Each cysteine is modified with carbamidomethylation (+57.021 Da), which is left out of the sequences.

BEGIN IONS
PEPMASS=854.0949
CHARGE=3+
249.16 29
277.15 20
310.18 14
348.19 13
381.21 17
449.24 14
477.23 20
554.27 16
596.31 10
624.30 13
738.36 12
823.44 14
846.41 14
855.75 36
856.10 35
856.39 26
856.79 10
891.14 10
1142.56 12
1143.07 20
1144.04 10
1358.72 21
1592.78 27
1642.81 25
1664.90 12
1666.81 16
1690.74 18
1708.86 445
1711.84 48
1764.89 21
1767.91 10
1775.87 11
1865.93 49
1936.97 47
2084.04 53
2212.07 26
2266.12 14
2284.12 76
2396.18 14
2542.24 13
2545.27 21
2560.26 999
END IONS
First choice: YLAEFATGNDRKEAAENSLVAYK
Certainty: probable, 90%
Runners-up: n/a
Mass error: +0.9 ppm | Protein match: 14-3-3 protein epsilon (YWHAE, P62258) | Position in protein: 131-153 | Taxon: Homo sapiens
Identified fragments: a_2 249.16, b_2 277.15, y_2 310.18, b_3 348.19, y_3 381.21, a_4 449.24, b_4 477.23, b_5 624.30, y_21 2+ 1142.56, y_16 1764.89, y_17 1865.93, y_18 1936.97, y_19 2084.04, y_21-H2O 2266.12, y_21 2284.12, prec 2560.26

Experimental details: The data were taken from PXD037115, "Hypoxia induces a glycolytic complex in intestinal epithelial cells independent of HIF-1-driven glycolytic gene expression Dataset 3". Sample: Homo sapiens. For digestion, trypsin was used. Which instrument? Q Exactive. Peaks come from MaxQuant's processed lists, in which most multiply charged fragments are given as 1+.